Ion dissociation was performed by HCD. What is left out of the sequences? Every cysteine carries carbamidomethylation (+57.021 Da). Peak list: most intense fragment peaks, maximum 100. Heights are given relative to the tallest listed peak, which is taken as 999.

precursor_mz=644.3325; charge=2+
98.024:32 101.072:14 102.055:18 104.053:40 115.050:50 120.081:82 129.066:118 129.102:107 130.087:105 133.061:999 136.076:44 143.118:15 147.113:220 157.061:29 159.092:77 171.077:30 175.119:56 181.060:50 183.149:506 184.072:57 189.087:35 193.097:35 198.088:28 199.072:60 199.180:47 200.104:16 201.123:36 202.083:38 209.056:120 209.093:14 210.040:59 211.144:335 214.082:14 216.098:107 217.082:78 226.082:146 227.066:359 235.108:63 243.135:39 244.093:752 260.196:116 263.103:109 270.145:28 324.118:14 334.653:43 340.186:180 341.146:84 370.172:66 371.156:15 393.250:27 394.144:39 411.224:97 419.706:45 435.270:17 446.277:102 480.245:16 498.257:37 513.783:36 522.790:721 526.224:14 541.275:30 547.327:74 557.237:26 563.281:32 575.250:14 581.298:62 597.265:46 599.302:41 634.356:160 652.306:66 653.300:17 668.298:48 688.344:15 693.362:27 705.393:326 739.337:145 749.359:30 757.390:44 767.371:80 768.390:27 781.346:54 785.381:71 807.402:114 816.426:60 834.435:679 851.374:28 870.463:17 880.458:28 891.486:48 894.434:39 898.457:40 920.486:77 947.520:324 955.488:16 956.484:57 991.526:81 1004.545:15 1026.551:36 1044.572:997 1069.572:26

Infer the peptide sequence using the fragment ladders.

Converting the precursor at m/z 644.3325 (2+) to neutral mass gives 1286.650 Da.

y series, reading in from the C-terminus, initial value water plus a proton (19.018):
y1 147.113: +128.095 = K
y2 260.196: +113.083 = L/I
y3 446.277: +186.081 = W
y4 547.327: +101.050 = T
y5 634.356: +87.029 = S
y6 705.393: +71.037 = A
y7 834.435: +129.042 = E
y8 947.520: +113.085 = L/I
y9 1044.572: +97.052 = P
Last y ion to MH+: 243.09 = a mass that would fit D + Q, or E + N, or G + W

Start at 1.007 (a proton) and follow the b series from the N-terminus:
b2 244.093: +243.086 = a mass that would fit D + Q, or E + N, or G + W
b3 341.146: +97.053 = P

That gives [243.086 Da]PLEASTWLK; these steps do not settle the rest. I and L are not distinguished.

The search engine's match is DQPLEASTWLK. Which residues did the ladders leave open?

Gap 243.086 -> DQ (243.086)
The peptide's calculated mass is 1286.651 Da.

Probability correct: 0.99
Peak assignments: 101.072 is immonium Q; 102.055 is immonium E; 129.102 is y1-H2O; 130.087 is y1-NH3; 147.113 is y1; 159.092 is immonium W; 171.077 is internal ST-H2O; 183.149 is internal PL-CO; 189.087 is internal ST; 211.144 is internal PL; 216.098 is a2; 226.082 is b2-H2O; 227.066 is b2-NH3; 243.135 is internal LE; 244.093 is b2; 260.196 is y2; 324.118 is b3-NH3; 340.186 is internal PLE; 341.146 is b3; 411.224 is internal PLEA; 446.277 is y3; 498.257 is internal PLEAS; 513.783 is y9-H2O++; 522.790 is y9++; 547.327 is y4; 599.302 is internal PLEAST; 634.356 is y5; 705.393 is y6; 816.426 is y7-H2O; 834.435 is y7; 947.520 is y8; 1044.572 is y9